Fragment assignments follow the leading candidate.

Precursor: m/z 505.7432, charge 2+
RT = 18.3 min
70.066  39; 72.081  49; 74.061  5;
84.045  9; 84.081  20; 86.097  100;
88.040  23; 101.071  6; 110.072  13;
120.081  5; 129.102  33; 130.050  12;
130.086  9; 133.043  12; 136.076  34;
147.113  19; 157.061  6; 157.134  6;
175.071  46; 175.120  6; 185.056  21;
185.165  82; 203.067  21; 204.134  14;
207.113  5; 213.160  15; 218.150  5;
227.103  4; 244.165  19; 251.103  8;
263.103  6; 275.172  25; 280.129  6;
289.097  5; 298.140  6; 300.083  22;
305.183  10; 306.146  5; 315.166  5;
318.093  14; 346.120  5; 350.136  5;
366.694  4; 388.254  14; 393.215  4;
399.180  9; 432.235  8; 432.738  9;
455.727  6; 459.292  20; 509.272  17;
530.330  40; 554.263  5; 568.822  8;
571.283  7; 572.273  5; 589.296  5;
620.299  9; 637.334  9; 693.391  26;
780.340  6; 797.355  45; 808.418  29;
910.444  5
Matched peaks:
| m/z | ion |
|---|---|
| 147.113 | y1 +K |
| 218.150 | y2 +A |
| 275.172 | y3 +G |
| 388.254 | y4 +I |
| 459.292 | y5 +A |
| 530.330 | y6 +A |
| 693.391 | y7 +Y |
| 808.418 | y8 +D |
| 203.067 | b2 +DS |
| 318.093 | b3 +D |
| 129.102 | y1-H2O |
| 130.086 | y1-NH3 |
| 185.056 | b2-H2O |
| 300.083 | b3-H2O |
| 88.040 | a1 |
| 175.071 | a2 |
| 306.146 | internal-YAA |
| 350.136 | internal-DYA |
| 84.081 | Imm-K-NH3 |
| 86.097 | Imm-L/I |
| 136.076 | Imm-Y |
Ranking:
* DSDYAAIGAK: 99%
Theoretical neutral mass: 1009.4716 Da
Precursor mass error: +0.2 ppm
Share of listed intensity explained: 50%
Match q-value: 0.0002
Source protein: proton-translocating NAD(P)(+) transhydrogenase (NEZAVI_LOCUS11544, A0A9P0HIM6)
Organism: Nezara viridula
Measured neutral mass: 1009.472 Da
Order not fixed by the main ion series: D1-S2
Further peaks fit a co-eluting peptide: VIC[Carbamidomethyl]QGFTGK, charge 2, m/z 505.26; its peaks: y2 204.134, b2 213.160, y3 305.183, y5 509.272, y6 637.334, y8 910.444

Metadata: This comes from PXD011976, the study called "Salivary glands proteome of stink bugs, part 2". Organism(s): Nezara viridula. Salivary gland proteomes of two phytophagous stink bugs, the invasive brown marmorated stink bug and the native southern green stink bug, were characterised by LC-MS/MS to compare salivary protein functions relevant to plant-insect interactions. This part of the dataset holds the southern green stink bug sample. Recorded for this sample: material: salivary glands; sex and stage: mature female; extract: soluble protein extract, trypsin digest. Proteolysis was carried out with trypsin. The data come from Q Exactive Plus.